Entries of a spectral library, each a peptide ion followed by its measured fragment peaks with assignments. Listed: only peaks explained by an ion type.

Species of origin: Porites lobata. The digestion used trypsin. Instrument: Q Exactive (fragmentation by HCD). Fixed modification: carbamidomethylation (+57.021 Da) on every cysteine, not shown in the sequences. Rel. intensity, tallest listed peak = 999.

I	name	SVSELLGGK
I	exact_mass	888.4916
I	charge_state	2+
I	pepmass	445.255
72.0815; 158 <immonium V>
84.0449; 45 <immonium E-H2O>
84.0813; 29 <immonium K-NH3>
86.0970; 562 <immonium L/I>
129.1023; 52 <y1-H2O>
147.1128; 54 <y1>
159.1127; 999 <a2>
187.1076; 202 <b2>
199.1804; 66 <internal-LL-CO>
204.1340; 29 <y2>
217.0817; 54 <internal-SE>
227.1750; 26 <internal-LL>
261.1555; 122 <y3>
330.1669; 57 <internal-SEL>
374.2392; 78 <y4>
487.3235; 46 <y5>
616.3658; 20 <y6>
703.3978; 229 <y7>
Estimated probability: 0.99

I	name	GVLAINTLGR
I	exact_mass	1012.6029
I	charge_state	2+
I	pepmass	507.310
72.0815; 107 <immonium V>
86.0970; 999 <immonium L/I>
129.1024; 394 <a2>
157.0972; 213 <b2>
157.1335; 101 <internal-LA-CO>
175.1190; 63 <y1>
185.1284; 133 <internal-LA>
185.1648; 118 <internal-VL-CO>
200.1395; 71 <internal-IN-CO>
213.1597; 114 <internal-VL>
228.1342; 94 <internal-IN>
232.1403; 62 <y2>
270.1810; 246 <b3>
313.2229; 32 <a4>
328.1985; 28 <y3-NH3>
337.2031; 25 <y6^2>
341.2182; 107 <b4>
345.2244; 33 <y3>
446.2719; 81 <y4>
543.2874; 34 <y5-NH3>
560.3148; 265 <y5>
656.3734; 26 <y6-NH3>
673.3987; 300 <y6>
727.4099; 24 <y7-NH3>
744.4359; 281 <y7>
857.5198; 111 <y8>
Estimated probability: 0.99

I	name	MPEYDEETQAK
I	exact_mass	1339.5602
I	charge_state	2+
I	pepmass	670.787
101.0714; 30 <immonium Q>
102.0554; 83 <immonium E>
104.0532; 562 <immonium M>
129.1023; 133 <y1-H2O>
130.0861; 76 <y1-NH3>
136.0756; 91 <immonium Y>
147.1127; 155 <y1>
199.1077; 213 <internal-PE-CO>
200.1392; 24 <y2-H2O>
201.1054; 171 <a2>
218.1498; 127 <y2>
227.1024; 397 <internal-PE>
229.1005; 131 <b2>
230.1139; 22 <internal-TQ>
245.0765; 32 <internal-DE>
328.1973; 31 <y3-H2O>
329.1815; 36 <y3-NH3>
340.1325; 14 <b3-H2O>
346.2084; 54 <y3>
358.1428; 281 <b3>
390.1652; 85 <internal-PEY>
447.2556; 125 <y4>
505.1927; 77 <internal-PEYD>
558.2889; 13 <y5-H2O>
576.2984; 85 <y5>
596.2625; 95 <y10-H2O^2>
605.2666; 999 <y10^2>
634.2357; 27 <internal-PEYDE>
636.2330; 34 <b5>
661.7836; 25 <precursor-H2O^2>
662.2745; 13 <precursor-NH3^2>
705.3411; 136 <y6>
763.2739; 14 <internal-PEYDEE>
820.3668; 240 <y7>
894.3154; 24 <b7>
983.4305; 488 <y8>
1094.4644; 57 <y9-H2O>
1112.4733; 313 <y9>
1191.5161; 13 <y10-H2O>
1209.5271; 249 <y10>
Estimated probability: 0.99

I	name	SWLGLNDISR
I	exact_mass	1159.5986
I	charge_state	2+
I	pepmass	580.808
86.0970; 321 <immonium L/I>
143.1177; 11 <internal-LG-CO>
159.0917; 61 <immonium W>
171.1126; 31 <internal-LG>
173.1284; 42 <internal-IS-CO>
175.1189; 54 <y1>
201.1234; 61 <internal-IS>
246.1236; 748 <a2>
256.1077; 23 <b2-H2O>
262.1506; 58 <y2>
274.1185; 999 <b2>
375.2349; 123 <y3>
387.2025; 38 <b3>
426.2125; 23 <b4-H2O>
444.2239; 31 <b4>
444.2506; 28 <y8^2>
490.2611; 44 <y4>
604.3048; 175 <y5>
717.3884; 111 <y6>
757.3824; 23 <y7-NH3>
774.4101; 788 <y7>
870.4661; 24 <y8-NH3>
887.4940; 621 <y8>
Estimated probability: 0.99

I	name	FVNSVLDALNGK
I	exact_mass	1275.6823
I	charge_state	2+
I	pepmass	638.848
120.0809; 752 <immonium F>
129.1022; 25 <y1-H2O>
147.1125; 16 <y1>
174.0872; 28 <internal-NS-CO>
184.0717; 16 <internal-NS-H2O>
186.1234; 18 <y2-H2O>
187.1072; 19 <y2-NH3>
202.0820; 87 <internal-NS>
204.1340; 73 <y2>
214.1182; 42 <internal-VN>
219.1490; 999 <a2>
247.1439; 344 <b2>
300.1548; 50 <internal-LDA>
301.1503; 155 <y3-NH3>
318.1768; 173 <y3>
361.1867; 100 <b3>
414.2350; 22 <y4-NH3>
430.2080; 123 <b4-H2O>
431.2609; 85 <y4>
448.2183; 63 <b4>
485.2703; 24 <y5-NH3>
502.2981; 161 <y5>
506.7737; 27 <y10-H2O^2>
529.2795; 38 <b5-H2O>
547.2838; 14 <b5>
600.2990; 31 <y6-NH3>
617.3244; 188 <y6>
713.3814; 35 <y7-NH3>
730.4088; 422 <y7>
829.4780; 115 <y8>
899.4852; 19 <y9-NH3>
916.5092; 153 <y9>
1012.5411; 32 <y10-H2O>
1013.5260; 74 <y10-NH3>
1030.5513; 299 <y10>
1129.6139; 18 <y11>
Estimated probability: 0.99

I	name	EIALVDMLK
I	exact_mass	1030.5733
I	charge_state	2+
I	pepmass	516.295
72.0815; 65 <immonium V>
84.0449; 45 <immonium E-H2O>
84.0813; 34 <immonium K-NH3>
86.0970; 999 <immonium L/I>
102.0553; 50 <a1>
104.0532; 55 <immonium M>
129.1024; 76 <y1-H2O>
130.0864; 59 <y1-NH3>
147.1128; 142 <y1>
157.1335; 314 <internal-IA-CO>
185.1284; 137 <internal-IA>
185.1649; 28 <internal-LV-CO>
213.1595; 19 <internal-LV>
215.1390; 675 <a2>
225.1233; 78 <b2-H2O>
242.1862; 20 <y2-H2O>
243.1338; 114 <b2>
247.0744; 33 <internal-DM>
260.1967; 92 <y2>
296.1603; 111 <b3-H2O>
314.1707; 45 <b3>
328.1862; 48 <internal-LVD>
346.1430; 83 <internal-VDM>
359.7120; 15 <y6^2>
360.1584; 18 <internal-DML>
391.2371; 127 <y3>
399.2235; 38 <internal-ALVD>
409.2442; 63 <b4-H2O>
459.2265; 31 <internal-LVDM>
506.2645; 229 <y4>
605.3324; 435 <y5>
718.4165; 161 <y6>
789.4534; 265 <y7>
Estimated probability: 0.99